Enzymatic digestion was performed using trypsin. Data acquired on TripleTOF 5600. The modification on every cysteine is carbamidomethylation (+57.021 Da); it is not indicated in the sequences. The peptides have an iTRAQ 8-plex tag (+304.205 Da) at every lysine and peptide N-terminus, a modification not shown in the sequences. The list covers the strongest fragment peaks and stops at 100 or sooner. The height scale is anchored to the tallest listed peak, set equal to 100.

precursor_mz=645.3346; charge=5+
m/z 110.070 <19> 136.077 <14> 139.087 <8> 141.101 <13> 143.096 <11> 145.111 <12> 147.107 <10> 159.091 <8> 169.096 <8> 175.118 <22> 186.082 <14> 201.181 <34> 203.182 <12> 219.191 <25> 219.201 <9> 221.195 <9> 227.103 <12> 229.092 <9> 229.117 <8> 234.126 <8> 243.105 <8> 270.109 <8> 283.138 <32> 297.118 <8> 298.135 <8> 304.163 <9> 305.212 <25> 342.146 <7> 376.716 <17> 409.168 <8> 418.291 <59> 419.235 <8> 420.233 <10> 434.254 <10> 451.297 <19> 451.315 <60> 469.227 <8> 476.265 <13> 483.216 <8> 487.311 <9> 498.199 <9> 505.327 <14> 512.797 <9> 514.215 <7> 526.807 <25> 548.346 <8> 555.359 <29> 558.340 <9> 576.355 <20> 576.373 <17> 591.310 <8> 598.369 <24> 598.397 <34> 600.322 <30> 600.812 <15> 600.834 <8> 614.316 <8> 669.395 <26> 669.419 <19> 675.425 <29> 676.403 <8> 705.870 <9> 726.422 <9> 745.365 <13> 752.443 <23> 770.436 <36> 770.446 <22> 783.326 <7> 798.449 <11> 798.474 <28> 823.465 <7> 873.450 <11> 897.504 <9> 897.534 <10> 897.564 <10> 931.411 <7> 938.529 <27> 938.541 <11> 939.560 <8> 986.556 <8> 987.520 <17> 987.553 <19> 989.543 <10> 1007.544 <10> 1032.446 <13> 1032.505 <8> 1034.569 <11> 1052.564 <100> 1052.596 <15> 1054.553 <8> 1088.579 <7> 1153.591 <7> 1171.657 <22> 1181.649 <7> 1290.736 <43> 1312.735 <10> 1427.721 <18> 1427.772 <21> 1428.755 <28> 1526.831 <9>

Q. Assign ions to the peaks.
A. [(110.070, "immonium H"), (229.092, "int. GGN"), (283.138, "int. PAN"), (305.212, "whole tag"), (376.716, "b5-H2O++"), (418.291, "b1"), (434.254, "b6++"), (451.315, "y1"), (555.359, "b2"), (598.397, "y2"), (600.322, "b9++"), (669.395, "b4"), (669.419, "y3"), (705.870, "b11-NH3++"), (752.443, "b5-H2O"), (770.446, "b5"), (798.474, "y4"), (897.534, "y5"), (938.541, "b7"), (1034.569, "b8-H2O"), (1052.564, "b8"), (1181.649, "b9-H2O"), (1312.735, "b10"), (1427.772, "b11"), (1526.831, "b12")]

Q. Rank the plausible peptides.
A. LHGGTPANFLDVGGNASEGQVVEAFK, high, 99%

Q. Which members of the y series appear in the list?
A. y1, y2, y3, y4 and y5.

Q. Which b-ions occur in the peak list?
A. b1, b2, b4, b5, b6, b7, b8, b9, b10, b11 and b12.

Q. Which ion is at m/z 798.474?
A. m/z 798.474 = y4; the last 4 residues (EAFK), charge 1+.

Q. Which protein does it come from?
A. Succinate--CoA ligase [ADP-forming] subunit beta, mitochondrial (Ahy_A02g009260, A0A445EGP6), residues 313 to 338; it is shared, with other genes numbering 1.